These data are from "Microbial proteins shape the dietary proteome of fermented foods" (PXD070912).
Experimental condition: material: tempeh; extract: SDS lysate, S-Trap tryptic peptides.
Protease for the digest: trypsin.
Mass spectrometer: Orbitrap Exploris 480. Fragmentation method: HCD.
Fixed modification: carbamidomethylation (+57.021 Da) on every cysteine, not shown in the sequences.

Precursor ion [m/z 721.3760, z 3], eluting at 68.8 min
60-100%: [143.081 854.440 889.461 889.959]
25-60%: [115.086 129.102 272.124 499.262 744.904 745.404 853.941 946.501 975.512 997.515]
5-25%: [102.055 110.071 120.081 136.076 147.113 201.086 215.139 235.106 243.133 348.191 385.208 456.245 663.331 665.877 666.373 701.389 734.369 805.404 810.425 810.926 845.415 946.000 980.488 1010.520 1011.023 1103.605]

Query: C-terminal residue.
Lysine, i.e. K.

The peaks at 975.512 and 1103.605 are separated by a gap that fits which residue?
Gap of 128.093 observed, consistent with residue mass 128.095 for lysine (K).

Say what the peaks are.
889.96 y20^2 13C, 854.44 y19^2 13C, 143.08 b2, 889.46 y20^2, 272.12 b3, 853.94 y19^2, 946.50 y21^2 13C, 129.10 y1-18, 115.09 a2, 975.51 y11, 745.40 y17^2 13C, 744.90 y17^2, 946.00 y21^2, 810.93 y18^2 13C, 102.06 imm(E), 385.21 b4, 810.43 y18^2, 805.40 y9, 215.14 int(EL-28), 663.33 y7, 1103.61 y12, 734.37 y8, 147.11 y1, 243.13 int(EL), 701.39 y16^2, 201.09 int(AE), 1010.52 y22^2, 456.25 b5

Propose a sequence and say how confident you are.
AAELASMSAGAVKGLAASAGETAK
Certainty: secure
Lower-ranked matches: none close

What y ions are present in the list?
y1, y7, y8, y9, y11, y12, y16, y17, y18, y19, y20, y21 and y22.